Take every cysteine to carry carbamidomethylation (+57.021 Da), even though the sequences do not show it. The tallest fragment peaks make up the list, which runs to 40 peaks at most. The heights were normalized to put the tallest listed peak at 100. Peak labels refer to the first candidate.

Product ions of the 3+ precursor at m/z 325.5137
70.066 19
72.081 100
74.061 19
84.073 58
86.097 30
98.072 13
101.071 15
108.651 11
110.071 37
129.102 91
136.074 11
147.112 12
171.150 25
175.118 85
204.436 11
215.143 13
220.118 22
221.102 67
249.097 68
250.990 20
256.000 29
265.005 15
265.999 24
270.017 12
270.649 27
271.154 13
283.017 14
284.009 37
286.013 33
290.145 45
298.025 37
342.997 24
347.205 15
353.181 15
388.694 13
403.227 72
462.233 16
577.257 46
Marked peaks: {"175.118": "y1 +R", "347.205": "y3 +AT", "462.233": "y4 +D", "577.257": "y5 +D", "353.181": "y6++ +K", "388.694": "y7++ +A", "171.150": "a2", "72.081": "immonium V", "74.061": "immonium T"}
Best candidate: VVAKDDATR
Posterior probability: 0.99
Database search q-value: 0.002 | Organism: Streptococcus pneumoniae

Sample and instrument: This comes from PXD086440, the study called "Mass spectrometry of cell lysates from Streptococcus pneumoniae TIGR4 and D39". The study covers Streptococcus pneumoniae TIGR4 and Streptococcus pneumoniae D39. Recorded for this sample: strain: D39; genotype: wild type; material: cell lysate; extract: size-exclusion fractions 4-5, >10 kDa, SDS-PAGE band. The digesting enzyme was trypsin. Spectra from Q Exactive HF.